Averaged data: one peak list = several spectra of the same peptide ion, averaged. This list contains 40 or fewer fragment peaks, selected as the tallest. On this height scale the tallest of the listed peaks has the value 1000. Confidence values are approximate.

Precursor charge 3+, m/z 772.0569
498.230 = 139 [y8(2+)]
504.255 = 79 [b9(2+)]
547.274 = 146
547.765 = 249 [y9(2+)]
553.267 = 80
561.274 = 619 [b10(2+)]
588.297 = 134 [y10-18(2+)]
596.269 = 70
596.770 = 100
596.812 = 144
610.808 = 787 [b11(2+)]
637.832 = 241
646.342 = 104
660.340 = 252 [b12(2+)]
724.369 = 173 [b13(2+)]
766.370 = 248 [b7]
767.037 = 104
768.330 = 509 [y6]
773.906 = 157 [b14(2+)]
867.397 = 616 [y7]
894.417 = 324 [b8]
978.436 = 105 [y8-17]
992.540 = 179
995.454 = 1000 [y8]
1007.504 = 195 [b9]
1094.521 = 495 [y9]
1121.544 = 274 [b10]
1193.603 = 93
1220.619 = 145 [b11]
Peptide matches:
1) GLLHTEDQLNVVQVDETEFK, 90%
Explained intensity: 84%; Bonds covered: 8 of 19; Order taken from the database: G1-D7, D15-K20

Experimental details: The biological material was derived from Zea mays. Spectra were acquired by CID fragmentation.